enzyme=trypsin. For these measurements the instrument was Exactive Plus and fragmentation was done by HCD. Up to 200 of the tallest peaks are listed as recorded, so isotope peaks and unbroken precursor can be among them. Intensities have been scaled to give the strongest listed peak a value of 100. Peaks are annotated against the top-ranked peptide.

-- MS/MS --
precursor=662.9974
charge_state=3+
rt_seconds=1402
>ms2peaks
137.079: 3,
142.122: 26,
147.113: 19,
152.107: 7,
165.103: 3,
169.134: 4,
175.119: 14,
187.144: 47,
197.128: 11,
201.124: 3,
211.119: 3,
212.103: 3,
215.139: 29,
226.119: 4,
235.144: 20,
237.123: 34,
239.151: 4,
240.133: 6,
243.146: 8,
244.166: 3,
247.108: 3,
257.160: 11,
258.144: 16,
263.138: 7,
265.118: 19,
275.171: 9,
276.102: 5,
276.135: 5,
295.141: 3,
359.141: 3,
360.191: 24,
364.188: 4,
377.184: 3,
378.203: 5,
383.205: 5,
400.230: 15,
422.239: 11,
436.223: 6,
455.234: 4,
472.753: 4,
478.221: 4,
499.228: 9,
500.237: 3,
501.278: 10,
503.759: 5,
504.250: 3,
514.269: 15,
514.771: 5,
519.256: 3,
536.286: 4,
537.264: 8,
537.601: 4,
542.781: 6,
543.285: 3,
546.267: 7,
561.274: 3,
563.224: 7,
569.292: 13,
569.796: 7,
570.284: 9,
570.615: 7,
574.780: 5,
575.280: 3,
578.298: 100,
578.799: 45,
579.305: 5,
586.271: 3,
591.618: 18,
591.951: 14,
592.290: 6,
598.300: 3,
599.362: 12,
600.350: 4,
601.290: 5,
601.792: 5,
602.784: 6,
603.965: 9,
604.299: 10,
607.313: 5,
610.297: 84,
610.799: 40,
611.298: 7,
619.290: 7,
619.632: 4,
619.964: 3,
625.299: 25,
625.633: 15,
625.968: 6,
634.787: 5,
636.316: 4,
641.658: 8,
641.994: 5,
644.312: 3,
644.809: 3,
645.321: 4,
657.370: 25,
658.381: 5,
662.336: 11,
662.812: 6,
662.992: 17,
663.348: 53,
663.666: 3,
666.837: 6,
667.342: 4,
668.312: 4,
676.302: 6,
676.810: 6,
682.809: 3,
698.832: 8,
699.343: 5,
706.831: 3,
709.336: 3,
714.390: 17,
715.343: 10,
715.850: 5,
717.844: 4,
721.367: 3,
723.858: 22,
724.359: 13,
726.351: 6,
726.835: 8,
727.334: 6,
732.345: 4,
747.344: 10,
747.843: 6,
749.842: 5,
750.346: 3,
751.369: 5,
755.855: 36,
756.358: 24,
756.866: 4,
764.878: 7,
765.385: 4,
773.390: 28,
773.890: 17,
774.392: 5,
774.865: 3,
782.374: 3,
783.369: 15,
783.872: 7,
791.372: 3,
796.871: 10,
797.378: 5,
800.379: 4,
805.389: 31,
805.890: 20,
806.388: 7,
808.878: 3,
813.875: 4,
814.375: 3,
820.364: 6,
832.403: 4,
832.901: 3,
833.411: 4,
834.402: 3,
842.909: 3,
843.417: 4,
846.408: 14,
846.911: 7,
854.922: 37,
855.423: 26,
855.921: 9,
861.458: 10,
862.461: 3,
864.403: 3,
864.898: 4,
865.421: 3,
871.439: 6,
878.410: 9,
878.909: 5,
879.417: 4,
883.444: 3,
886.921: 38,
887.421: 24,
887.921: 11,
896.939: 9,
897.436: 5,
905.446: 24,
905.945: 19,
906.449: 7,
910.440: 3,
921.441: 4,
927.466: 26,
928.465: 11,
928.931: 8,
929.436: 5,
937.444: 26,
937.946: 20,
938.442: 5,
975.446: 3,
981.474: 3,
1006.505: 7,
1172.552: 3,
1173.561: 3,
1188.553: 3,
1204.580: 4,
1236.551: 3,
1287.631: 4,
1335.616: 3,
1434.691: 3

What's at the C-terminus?
K (lysine).

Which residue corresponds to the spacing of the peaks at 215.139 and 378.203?
Observed difference: 163.064. Matching residue: tyrosine (Y). Residue mass: 163.063.

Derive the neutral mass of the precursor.
1985.970 Da, calculated as (m/z − 1.00728) × 3.

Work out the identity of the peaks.
147.113 -> y1; 187.144 -> a2; 197.128 -> b2-H2O; 215.139 -> b2; 257.160 -> y2-H2O; 258.144 -> y2-NH3; 275.171 -> y2; 360.191 -> b3-H2O; 364.188 -> internal TYV; 377.184 -> internal YVN; 378.203 -> b3; 422.239 -> y3; 503.759 -> y8^2; 519.256 -> y4-NH3; 536.286 -> y4; 537.264 -> y13^3; 537.601 -> y13^3 isotope; 561.274 -> y9^2; 569.292 -> b9^2; 569.796 -> b9^2 isotope; 591.618 -> y14^3; 591.951 -> y14^3 isotope; 592.290 -> y14^3 2nd isotope; 602.784 -> y10-CH4SO^2; 607.313 -> y5; 625.299 -> b10-NH3^2; 634.787 -> y10^2; 641.658 -> precursor-CH4SO^3; 641.994 -> precursor-CH4SO^3 isotope; 662.992 -> precursor^3; 666.837 -> y11-CH4SO^2; 667.342 -> y11-CH4SO^2 isotope; 698.832 -> y11^2; 721.367 -> y6; 723.858 -> y12-CH4SO^2; 724.359 -> y12-CH4SO^2 isotope; 726.351 -> b12^2; 747.344 -> y12-NH3^2; 747.843 -> y12-NH3^2 isotope; 755.855 -> y12^2; 756.358 -> y12^2 isotope; 756.866 -> y12^2 2nd isotope; 773.390 -> y13-CH4SO^2; 773.890 -> y13-CH4SO^2 isotope; 774.392 -> y13-CH4SO^2 2nd isotope; 774.865 -> b13-NH3^2; 783.369 -> b13^2; 783.872 -> b13^2 isotope; 796.871 -> y13-NH3^2; 797.378 -> y13-NH3^2 isotope; 805.389 -> y13^2; 805.890 -> y13^2 isotope; 806.388 -> y13^2 2nd isotope; 854.922 -> y14-CH4SO^2; 855.423 -> y14-CH4SO^2 isotope; 855.921 -> y14-CH4SO^2 2nd isotope; 878.410 -> y14-NH3^2; 878.909 -> y14-NH3^2 isotope; 879.417 -> y14-NH3^2 2nd isotope; 886.921 -> y14^2; 887.421 -> y14^2 isotope; 887.921 -> y14^2 2nd isotope; 905.446 -> y15-CH4SO^2; 905.945 -> y15-CH4SO^2 isotope; 906.449 -> y15-CH4SO^2 2nd isotope; 928.931 -> y15-NH3^2; 929.436 -> y15-NH3^2 isotope; 937.444 -> y15^2; 937.946 -> y15^2 isotope; 938.442 -> y15^2 2nd isotope; 981.474 -> b8; 1006.505 -> y8

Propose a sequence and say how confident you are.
{"ITYVNKM(ox)DRENANFQK": "99%"}